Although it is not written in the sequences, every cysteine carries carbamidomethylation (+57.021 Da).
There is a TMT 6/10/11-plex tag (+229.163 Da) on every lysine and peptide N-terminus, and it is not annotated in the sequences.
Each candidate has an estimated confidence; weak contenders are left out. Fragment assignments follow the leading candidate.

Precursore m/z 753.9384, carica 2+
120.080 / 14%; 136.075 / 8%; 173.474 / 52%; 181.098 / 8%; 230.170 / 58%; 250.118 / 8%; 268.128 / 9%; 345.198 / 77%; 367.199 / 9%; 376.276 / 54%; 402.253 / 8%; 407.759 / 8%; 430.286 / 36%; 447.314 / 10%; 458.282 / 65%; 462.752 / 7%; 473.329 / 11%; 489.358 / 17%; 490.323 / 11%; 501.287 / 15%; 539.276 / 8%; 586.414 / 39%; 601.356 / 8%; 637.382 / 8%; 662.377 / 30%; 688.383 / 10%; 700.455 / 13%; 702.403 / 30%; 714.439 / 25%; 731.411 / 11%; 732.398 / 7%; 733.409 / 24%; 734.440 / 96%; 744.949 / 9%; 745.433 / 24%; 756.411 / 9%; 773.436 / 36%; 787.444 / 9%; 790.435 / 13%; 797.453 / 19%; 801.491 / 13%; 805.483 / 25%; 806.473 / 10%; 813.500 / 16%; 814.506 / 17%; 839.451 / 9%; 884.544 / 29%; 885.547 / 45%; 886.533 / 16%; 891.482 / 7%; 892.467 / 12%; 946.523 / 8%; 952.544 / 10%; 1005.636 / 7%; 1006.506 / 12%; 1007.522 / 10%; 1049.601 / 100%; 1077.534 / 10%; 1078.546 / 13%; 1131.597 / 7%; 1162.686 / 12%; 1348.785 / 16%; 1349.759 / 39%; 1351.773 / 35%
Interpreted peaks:
Imm-F	120.08
whole tag	230.17
b1	345.20
y1	376.28
a2	430.29
b2	458.28
y2	490.32
y3	637.38
b4	702.40
y4	734.44
prec-NH3 2+	745.43
b5	773.44
y5	805.48
y6	952.54
y7	1049.60
b8	1131.60
y8	1162.69
Candidate: DIPFAPFNK, 99%
Chemical formula: C67[13C]8H113N13[15N]2O17
Monoisotopic mass: 1505.8648 Da
Explained intensity: 48%
Bonds covered: 8 of 8
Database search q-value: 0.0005
Protein's organism: Chlamydomonas reinhardtii
Precursor neutral mass: 1505.862 Da

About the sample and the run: Taxon: Chlamydomonas reinhardtii. Digestion: trypsin. Instrument: Orbitrap Fusion; fragmentation: HCD.